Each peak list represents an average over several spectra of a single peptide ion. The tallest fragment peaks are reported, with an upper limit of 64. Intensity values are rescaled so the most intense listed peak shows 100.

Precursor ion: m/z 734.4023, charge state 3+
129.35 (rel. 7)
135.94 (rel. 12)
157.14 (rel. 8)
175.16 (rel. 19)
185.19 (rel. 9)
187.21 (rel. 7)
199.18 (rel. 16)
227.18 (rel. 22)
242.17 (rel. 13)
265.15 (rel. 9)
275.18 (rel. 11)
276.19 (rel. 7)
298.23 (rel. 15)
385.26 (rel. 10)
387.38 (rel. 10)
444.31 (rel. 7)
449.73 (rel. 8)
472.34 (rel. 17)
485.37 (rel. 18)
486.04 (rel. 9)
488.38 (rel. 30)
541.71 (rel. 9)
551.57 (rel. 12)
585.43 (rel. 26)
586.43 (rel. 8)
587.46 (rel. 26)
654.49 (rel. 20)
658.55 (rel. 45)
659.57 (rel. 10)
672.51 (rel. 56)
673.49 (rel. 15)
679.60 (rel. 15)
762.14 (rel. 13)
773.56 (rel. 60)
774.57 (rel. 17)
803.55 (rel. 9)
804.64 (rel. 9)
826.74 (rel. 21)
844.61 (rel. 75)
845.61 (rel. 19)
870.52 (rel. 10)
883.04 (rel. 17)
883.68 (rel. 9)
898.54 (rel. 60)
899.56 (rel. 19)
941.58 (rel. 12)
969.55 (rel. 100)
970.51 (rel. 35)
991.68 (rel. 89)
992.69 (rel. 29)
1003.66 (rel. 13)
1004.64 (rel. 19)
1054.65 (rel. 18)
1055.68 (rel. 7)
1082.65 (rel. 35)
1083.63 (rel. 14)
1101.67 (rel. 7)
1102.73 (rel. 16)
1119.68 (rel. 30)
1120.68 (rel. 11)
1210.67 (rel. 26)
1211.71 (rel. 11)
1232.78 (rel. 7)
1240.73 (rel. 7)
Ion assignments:
- y1+, 175.16
- y3+, 387.38
- y4+, 488.38
- y5+, 587.46
- y6+, 658.55
- y7+, 773.56
- y8+, 844.61
- y9+, 991.68
- y10+, 1119.68
- y11+, 1232.78
- b4+, 472.34
- b5+, 585.43
- b6+, 672.51
- b7++, 385.26
- b8+, 898.54
- b8++, 449.73
- b9+, 969.55
- b9++, 485.37
- b10+, 1082.65
- b11+, 1210.67
- b12++, 679.60
- y1-H2O+, 157.14
- y10-H2O+, 1101.67
- y10-H2O++, 551.57
- b2-NH3+, 227.18
- b6-H2O+, 654.49
- a4+, 444.31
- a8+, 870.52
- a9+, 941.58
- b5+ iso1, 586.43
- y6+ iso1, 659.57
- b6+ iso1, 673.49
- y7+ iso1, 774.57
- y8+ iso1, 845.61
- b8+ iso1, 899.56
- b9+ iso1, 970.51
- y9+ iso1, 992.69
- b10+ iso1, 1083.63
- y10+ iso1, 1120.68
- b11+ iso1, 1211.71
ID: RSVEISPEALQFADAVTLVR
How sure: very high, 99%
Elemental formula: C97H161N27O31
Backbone bonds with an ion: 15 of 19
Residues the ladder does not order: R1-E4, L18-V19

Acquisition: The sample is from Zea mays. Fragmentation was carried out by HCD. Fragment tolerance: 0.5 m/z.